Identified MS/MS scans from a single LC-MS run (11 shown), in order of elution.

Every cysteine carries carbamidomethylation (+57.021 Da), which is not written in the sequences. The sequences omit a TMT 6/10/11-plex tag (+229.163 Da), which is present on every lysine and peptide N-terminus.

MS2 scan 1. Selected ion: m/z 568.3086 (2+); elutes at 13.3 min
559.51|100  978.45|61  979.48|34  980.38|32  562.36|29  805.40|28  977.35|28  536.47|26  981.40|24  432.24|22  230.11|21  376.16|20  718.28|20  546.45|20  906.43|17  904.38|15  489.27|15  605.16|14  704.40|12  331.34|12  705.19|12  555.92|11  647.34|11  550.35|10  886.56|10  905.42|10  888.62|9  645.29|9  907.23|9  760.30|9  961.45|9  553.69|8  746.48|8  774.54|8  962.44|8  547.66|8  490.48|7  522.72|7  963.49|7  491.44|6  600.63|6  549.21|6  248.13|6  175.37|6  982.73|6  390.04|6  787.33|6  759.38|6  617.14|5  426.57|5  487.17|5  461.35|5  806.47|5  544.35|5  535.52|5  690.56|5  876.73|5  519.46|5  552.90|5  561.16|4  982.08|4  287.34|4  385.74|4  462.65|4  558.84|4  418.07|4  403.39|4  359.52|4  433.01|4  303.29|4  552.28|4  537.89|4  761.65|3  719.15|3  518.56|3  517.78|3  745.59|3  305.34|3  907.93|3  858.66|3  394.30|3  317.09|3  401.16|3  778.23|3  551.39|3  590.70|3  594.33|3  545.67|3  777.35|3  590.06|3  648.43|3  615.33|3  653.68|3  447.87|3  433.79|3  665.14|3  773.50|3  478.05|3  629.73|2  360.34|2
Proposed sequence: TCNISVGR (99%)
Modified residues: only the fixed ones | Elemental formula: C43[13C]4H83N14[15N]O15S | Share of listed intensity explained: 24% | Bond coverage: 5 of 7
Annotated peaks:
303.29,a(1)
331.34,y(3) or b(1)
559.51,prec-H2O++
605.16,b(3)
645.29,y(6)
718.28,b(4)
719.15,b(4) isotope
805.40,y(7) or b(5)
886.56,b(6)-H2O
904.38,b(6)
905.42,b(6) isotope
961.45,b(7)

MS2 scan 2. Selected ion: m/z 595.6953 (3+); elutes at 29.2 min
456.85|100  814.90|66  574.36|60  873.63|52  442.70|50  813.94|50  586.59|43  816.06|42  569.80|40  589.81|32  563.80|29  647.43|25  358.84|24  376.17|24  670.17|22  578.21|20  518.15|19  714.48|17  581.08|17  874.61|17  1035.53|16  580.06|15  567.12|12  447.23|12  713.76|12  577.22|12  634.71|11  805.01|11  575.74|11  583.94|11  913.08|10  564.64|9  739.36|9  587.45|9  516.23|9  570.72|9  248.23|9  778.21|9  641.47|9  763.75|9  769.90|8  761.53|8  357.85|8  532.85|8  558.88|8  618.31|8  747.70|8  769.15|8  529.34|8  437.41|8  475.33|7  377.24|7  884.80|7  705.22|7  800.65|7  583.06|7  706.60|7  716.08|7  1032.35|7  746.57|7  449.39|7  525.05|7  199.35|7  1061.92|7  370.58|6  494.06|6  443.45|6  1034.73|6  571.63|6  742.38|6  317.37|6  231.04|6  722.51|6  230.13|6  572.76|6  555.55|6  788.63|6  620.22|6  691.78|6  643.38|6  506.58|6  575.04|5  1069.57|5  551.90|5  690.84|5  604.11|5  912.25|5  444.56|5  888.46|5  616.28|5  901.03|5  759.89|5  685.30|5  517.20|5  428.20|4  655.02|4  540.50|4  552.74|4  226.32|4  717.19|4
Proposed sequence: EKPVPEEAAK (99%)
Modified residues: only the fixed ones | Elemental formula: C72[13C]12H140N15[15N]3O23 | Share of listed intensity explained: 31% | Bond coverage: 7 of 9
Annotated peaks:
358.84,b(2)++
376.17,y(1)
377.24,y(1) isotope
437.41,y(6)++
447.23,y(2)
456.85,b(4)++
518.15,y(3)
569.80,b(6)++
589.81,prec-H2O+++
634.71,b(7)++
647.43,y(4)
670.17,b(8)++
713.76,y(9)++
873.63,y(6)
874.61,y(6) isotope
1069.57,y(8)

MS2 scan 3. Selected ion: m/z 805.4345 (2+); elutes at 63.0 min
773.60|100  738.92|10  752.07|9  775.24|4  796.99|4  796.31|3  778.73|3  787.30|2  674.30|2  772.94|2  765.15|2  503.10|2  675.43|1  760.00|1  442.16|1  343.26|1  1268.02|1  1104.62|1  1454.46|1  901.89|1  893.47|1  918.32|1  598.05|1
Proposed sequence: LVQM[+15.9949]SICSSLAR (90%)
Modified residues: oxidation on M4 | Elemental formula: C64[13C]4H121N18[15N]O21S2 | Share of listed intensity explained: 4% | Bond coverage: 1 of 11 | Source protein: 3'(2'),5'-bisphosphate nucleotidase 1 (Bpnt1, Q9Z0S1) | Residues: 53-64 | Protein's organism: Mus musculus
Annotated peaks:
343.26,b(1)
787.30,b(5)-NH3
796.31,prec-H2O++

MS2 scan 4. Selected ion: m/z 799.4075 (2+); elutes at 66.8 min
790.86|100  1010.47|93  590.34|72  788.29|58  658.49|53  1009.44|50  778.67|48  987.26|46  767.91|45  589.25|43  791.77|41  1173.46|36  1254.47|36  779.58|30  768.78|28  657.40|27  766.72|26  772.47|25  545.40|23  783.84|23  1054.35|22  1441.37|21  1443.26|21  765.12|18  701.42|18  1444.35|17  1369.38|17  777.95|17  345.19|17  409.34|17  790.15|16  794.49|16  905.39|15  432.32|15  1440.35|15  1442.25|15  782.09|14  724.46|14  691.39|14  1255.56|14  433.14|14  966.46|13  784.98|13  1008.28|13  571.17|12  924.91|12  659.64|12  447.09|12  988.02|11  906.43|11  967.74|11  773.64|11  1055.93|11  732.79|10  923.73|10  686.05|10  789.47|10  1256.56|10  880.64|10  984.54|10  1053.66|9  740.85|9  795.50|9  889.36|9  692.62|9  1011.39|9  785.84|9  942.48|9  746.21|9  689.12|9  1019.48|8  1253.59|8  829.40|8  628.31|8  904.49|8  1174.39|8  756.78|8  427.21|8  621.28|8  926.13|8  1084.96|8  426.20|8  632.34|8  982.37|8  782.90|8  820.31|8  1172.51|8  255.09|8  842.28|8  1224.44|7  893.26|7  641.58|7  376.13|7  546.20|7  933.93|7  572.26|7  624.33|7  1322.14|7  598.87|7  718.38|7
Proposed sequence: DSLSTFEYPGPR (99%)
Modified residues: only the fixed ones | Elemental formula: C69[13C]4H109N16[15N]O23 | Share of listed intensity explained: 12% | Bond coverage: 7 of 11 | Source protein: SH3 and multiple ankyrin repeat domains protein 2 (Shank2, Q80Z38) | Residues: 129-140 | Protein's organism: Mus musculus
Annotated peaks:
255.09,y(2)-NH3
345.19,b(1)
426.20,y(4)
432.32,b(2)
545.40,b(3)
571.17,y(5)-H2O
589.25,y(5)
632.34,b(4)
718.38,y(6)
966.46,y(8)
1009.44,b(7)
1172.51,b(8)
1253.59,y(11)

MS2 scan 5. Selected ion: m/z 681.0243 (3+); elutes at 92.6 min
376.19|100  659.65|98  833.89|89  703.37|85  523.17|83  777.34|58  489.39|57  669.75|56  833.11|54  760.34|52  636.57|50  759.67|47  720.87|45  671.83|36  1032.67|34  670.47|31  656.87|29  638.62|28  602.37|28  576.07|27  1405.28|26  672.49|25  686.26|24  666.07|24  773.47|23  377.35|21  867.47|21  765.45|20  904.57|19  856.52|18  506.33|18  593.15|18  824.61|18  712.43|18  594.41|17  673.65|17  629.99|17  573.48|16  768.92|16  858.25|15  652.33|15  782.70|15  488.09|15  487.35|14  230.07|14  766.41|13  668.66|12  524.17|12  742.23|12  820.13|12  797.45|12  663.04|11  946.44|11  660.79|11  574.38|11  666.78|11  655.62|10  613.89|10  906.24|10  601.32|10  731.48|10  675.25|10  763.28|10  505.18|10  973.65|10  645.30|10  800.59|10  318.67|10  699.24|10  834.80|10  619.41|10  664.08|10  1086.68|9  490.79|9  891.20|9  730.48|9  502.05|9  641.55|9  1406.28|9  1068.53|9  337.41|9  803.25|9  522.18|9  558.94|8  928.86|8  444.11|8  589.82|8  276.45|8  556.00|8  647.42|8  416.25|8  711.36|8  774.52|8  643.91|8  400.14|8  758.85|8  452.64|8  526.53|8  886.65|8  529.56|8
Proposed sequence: LTELSMQDEELM[+15.9949]K (99%)
Modified residues: oxidation on M12 | Elemental formula: C81[13C]8H151N17[15N]2O30S2 | Share of listed intensity explained: 32% | Bond coverage: 8 of 12 | Source protein: Mitochondrial import inner membrane translocase subunit Tim10 (TIMM10, P62072) | Residues: 69-81 | Protein's organism: Homo sapiens
Annotated peaks:
376.19,y(1)
377.35,y(1) isotope
416.25,a(2)
452.64,b(6)++
505.18,y(6)++ or y(2)-H2O
523.17,y(2)
524.17,y(2) isotope
636.57,y(3)
675.25,prec-H2O+++
686.26,b(4)
703.37,b(10)++
760.34,b(11)++
765.45,y(4)
773.47,b(5)
774.52,b(5) isotope
833.89,b(12)++
904.57,b(6)
1032.67,b(7)

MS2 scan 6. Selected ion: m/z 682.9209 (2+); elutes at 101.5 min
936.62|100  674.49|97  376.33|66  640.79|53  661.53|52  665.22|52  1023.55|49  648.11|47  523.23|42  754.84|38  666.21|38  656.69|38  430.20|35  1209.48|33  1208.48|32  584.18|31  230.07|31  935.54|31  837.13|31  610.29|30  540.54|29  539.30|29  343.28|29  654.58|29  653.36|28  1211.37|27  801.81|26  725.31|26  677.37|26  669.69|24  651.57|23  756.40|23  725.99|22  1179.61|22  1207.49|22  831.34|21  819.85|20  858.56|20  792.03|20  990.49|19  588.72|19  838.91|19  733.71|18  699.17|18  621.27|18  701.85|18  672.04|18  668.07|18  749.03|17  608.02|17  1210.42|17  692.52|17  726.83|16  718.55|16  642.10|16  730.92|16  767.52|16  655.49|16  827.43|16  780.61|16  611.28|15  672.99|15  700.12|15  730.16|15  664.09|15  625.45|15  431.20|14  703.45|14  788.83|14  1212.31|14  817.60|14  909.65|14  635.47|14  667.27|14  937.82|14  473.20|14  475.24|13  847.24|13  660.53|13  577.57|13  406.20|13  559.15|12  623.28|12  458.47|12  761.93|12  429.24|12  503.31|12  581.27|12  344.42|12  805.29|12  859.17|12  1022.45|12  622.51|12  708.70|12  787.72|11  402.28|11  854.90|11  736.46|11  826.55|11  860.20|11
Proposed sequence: LSPLWYK (90%)
Modified residues: only the fixed ones | Elemental formula: C62[13C]8H107N11[15N]2O14 | Share of listed intensity explained: 10% | Bond coverage: 5 of 6
Annotated peaks:
343.28,b(1)
376.33,y(1)
402.28,a(2)
430.20,b(2)
539.30,y(2)
725.31,y(3)
826.55,b(5)
935.54,y(5)

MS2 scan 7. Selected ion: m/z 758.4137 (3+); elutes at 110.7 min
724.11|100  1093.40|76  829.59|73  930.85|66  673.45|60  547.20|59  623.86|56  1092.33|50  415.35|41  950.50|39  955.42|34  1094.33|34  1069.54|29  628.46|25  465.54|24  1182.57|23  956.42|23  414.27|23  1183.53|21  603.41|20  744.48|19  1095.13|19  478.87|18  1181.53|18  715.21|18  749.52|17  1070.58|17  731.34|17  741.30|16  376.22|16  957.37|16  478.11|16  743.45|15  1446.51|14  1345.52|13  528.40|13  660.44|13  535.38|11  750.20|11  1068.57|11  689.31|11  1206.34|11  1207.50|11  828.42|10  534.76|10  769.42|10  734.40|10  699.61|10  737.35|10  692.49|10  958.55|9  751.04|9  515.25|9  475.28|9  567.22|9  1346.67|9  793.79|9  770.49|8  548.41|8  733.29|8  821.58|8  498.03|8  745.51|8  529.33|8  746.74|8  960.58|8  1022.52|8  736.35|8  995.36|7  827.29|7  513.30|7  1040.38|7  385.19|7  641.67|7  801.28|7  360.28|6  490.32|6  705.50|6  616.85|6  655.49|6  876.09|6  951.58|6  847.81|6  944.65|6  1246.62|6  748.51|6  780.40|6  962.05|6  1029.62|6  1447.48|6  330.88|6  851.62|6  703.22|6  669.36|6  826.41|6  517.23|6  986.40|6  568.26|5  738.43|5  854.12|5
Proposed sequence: IGQLQGEIIPTSFYHQGR (99%)
Modified residues: only the fixed ones | Elemental formula: C100[13C]4H162N27[15N]O29 | Share of listed intensity explained: 23% | Bond coverage: 7 of 17
Annotated peaks:
528.40,b(3)
547.20,y(9)++
603.41,y(10)++
724.11,y(12)++
741.30,a(5)
769.42,b(5)
826.41,b(6)
955.42,b(7)
956.42,b(7) isotope
995.36,y(8)
1068.57,b(8)
1092.33,y(9)
1181.53,b(9)

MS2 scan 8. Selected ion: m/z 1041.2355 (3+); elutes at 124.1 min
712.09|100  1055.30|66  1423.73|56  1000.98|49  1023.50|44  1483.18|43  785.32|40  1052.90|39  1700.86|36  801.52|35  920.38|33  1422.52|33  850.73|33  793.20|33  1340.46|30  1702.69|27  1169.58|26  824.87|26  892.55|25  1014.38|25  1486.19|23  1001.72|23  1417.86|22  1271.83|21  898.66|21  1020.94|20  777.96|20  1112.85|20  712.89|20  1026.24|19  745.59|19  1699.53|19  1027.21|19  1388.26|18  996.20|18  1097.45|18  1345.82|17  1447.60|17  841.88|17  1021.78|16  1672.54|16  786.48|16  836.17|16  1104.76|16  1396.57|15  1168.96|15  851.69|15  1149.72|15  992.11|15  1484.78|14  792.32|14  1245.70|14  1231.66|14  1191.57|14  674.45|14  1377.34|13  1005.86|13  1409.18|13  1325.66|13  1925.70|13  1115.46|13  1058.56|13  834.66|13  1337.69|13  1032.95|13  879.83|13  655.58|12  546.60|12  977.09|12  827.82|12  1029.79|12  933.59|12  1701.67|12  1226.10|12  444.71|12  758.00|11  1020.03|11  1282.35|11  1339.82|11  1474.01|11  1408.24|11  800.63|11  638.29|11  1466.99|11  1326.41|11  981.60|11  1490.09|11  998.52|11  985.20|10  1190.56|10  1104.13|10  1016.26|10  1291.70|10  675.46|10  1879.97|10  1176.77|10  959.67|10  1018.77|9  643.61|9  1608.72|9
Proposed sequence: TLSSPSNRPSGEASVPPTSAALPFLPVGR (90%)
Modified residues: only the fixed ones | Elemental formula: C135[13C]4H226N37[15N]O43 | Share of listed intensity explained: 22% | Bond coverage: 8 of 28 | Source protein: Ataxin-2-like protein (Atxn2l, Q7TQH0) | Residues: 419-447 | Protein's organism: Mus musculus
Annotated peaks:
712.09,y(14)++
785.32,y(7)
786.48,y(7) isotope
850.73,b(15)++
898.66,y(8) or b(16)++
933.59,y(19)++
977.09,y(20)++
1023.50,y(10)-NH3
1112.85,b(21)++
1168.96,b(22)++
1169.58,b(9)
1325.66,y(13)
1339.82,y(27)++
1396.57,y(28)++ or b(26)++
1422.52,y(14)
1608.72,y(16)

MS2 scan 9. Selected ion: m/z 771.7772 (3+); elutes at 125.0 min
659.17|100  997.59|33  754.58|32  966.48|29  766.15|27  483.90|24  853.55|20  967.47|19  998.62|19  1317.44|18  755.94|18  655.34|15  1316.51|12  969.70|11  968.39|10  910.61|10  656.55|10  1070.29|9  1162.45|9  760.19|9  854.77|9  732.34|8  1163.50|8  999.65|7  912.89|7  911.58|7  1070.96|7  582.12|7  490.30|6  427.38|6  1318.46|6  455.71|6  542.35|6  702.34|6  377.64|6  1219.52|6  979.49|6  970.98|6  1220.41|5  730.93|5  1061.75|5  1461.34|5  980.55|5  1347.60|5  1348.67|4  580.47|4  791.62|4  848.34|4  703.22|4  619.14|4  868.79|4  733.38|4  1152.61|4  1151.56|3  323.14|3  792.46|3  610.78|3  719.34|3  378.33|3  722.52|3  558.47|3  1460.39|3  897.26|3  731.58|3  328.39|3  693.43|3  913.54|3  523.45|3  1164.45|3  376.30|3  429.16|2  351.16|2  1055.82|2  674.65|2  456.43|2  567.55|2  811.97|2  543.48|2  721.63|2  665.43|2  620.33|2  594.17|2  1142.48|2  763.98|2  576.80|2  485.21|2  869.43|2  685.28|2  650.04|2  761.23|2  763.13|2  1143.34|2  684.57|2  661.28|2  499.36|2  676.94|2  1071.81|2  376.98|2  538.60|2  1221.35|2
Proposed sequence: AQLLVVGSPGPVPHLELSDR (99%)
Modified residues: only the fixed ones | Elemental formula: C101[13C]4H174N27[15N]O30 | Share of listed intensity explained: 54% | Bond coverage: 14 of 19 | Source protein: Neural cell adhesion molecule L1 (L1cam, P11627) | Residues: 603-622 | Protein's organism: Mus musculus
Annotated peaks:
429.16,b(2)
483.90,y(8)++
490.30,y(4)
542.35,b(3)
543.48,b(3) isotope
655.34,b(4)
659.17,y(12)++
702.34,y(13)++
730.93,y(14)++
732.34,y(6)
733.38,y(6) isotope
754.58,b(5)
791.62,b(14)++
853.55,b(6)
869.43,y(7)
910.61,b(7)
911.58,b(7) isotope
966.48,y(8)
967.47,y(8) isotope
997.59,b(8)
998.62,b(8) isotope
1070.29,b(19)++
1162.45,y(10)
1163.50,y(10) isotope
1219.52,y(11)
1220.41,y(11) isotope

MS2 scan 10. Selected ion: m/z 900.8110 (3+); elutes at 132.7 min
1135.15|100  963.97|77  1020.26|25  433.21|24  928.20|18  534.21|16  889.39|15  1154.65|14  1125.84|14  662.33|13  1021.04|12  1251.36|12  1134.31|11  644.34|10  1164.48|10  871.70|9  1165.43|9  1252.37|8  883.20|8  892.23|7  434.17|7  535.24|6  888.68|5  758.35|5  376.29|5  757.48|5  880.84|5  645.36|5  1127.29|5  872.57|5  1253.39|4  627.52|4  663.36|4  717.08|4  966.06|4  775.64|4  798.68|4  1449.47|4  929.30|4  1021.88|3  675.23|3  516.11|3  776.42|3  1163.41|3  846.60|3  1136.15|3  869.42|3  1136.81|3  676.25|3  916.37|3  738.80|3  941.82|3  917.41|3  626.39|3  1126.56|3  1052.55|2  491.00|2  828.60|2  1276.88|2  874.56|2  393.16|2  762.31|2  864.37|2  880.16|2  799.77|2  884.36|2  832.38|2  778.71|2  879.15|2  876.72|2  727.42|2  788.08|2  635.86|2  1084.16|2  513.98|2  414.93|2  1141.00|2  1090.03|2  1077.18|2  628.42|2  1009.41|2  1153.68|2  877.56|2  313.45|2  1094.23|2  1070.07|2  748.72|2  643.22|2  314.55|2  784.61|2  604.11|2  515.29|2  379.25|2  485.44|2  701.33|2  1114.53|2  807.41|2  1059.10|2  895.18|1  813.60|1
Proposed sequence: YPQCLCLSPTYELALQTGK (99%)
Modified residues: only the fixed ones | Elemental formula: C115[13C]8H196N26[15N]2O35S2 | Share of listed intensity explained: 31% | Bond coverage: 8 of 18
Annotated peaks:
376.29,y(1)
393.16,b(1)
433.21,y(2)
434.17,y(2) isotope
534.21,y(3)
535.24,y(3) isotope
644.34,y(4)-H2O
662.33,y(4)
663.36,y(4) isotope
757.48,y(5)-H2O
758.35,y(5)-NH3
871.70,b(12)++
928.20,b(13)++
1020.26,b(15)++
1134.31,b(17)++
1154.65,y(18)++
1164.48,b(7)
1165.43,b(7) isotope

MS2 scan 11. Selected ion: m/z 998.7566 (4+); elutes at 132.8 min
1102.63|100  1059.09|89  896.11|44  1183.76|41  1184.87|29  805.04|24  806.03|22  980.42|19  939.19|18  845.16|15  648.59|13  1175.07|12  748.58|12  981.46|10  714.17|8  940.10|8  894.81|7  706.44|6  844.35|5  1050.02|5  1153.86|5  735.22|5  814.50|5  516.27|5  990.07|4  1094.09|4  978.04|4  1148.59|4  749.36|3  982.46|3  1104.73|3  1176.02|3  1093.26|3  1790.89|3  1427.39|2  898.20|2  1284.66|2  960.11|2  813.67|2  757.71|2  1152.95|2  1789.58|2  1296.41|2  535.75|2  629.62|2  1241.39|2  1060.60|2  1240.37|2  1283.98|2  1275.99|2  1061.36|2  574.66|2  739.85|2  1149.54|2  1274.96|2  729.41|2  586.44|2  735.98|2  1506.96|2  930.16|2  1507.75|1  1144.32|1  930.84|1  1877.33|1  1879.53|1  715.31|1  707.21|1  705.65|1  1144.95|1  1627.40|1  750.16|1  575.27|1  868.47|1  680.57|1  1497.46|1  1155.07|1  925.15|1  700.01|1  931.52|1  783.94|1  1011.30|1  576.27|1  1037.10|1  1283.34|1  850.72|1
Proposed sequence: SGSEYNLPAFMSLYSPTETPSGSSTTPSSGRPLK (90%)
Modified residues: only the fixed ones | Elemental formula: C169[13C]8H277N41[15N]2O59S | Share of listed intensity explained: 25% | Bond coverage: 6 of 33 | Source protein: Protein bassoon (Bsn, O88737) | Residues: 1159-1192 | Protein's organism: Mus musculus
Annotated peaks:
648.59,b(10)++
748.58,b(12)-H2O++
805.04,b(13)-H2O++
939.19,b(15)++
980.42,b(7)
981.46,b(7) isotope
1148.59,b(9)
1149.54,b(9) isotope
1152.95,b(19)++
1175.07,y(21)-NH3++ or y(21)-H2O++
1183.76,y(21)++

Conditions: The study covers Homo sapiens and Mus musculus. The sample: material: hippocampus; tmt channels: Ubqln2 knockout and wild type littermates mixed; method: TMT10-plex SPS-MS3, Orbitrap Fusion; fraction: 2. The protein sample was treated with trypsin for digestion. These are CID spectra. Fragment m/z values are accurate only to about 0.5.